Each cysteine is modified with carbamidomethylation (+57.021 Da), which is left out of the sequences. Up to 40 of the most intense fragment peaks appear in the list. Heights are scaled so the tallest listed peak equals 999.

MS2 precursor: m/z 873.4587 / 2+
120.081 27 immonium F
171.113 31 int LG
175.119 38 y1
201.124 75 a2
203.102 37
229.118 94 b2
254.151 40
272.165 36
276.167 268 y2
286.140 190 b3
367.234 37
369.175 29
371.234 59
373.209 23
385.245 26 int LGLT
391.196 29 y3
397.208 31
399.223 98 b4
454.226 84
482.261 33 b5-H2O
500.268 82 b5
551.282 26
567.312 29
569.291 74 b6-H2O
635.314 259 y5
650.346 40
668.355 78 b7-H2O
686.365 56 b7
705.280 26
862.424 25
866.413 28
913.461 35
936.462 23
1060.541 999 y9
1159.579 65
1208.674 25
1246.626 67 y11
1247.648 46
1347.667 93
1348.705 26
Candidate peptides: {"DLGLTSVPTNIPFDTR": 0.99}
Chemical formula: C77H124N20O26
Monoisotopic mass: 1744.8996 Da
From protein: Asporin (ASPN, Q9BXN1)
Protein positions: 90-105
Species: Homo sapiens
Precursor neutral mass: 1744.903 Da
Order not shown by the fragments: D1-L2, S6-V7, P8-I11, P12-F13

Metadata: The sample comes from Homo sapiens. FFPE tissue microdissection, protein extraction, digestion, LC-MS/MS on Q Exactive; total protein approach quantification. Recorded for this sample: material: colorectal tissue, microdissected cells (FFPE); clinical group: cancer. Fragmentation by HCD.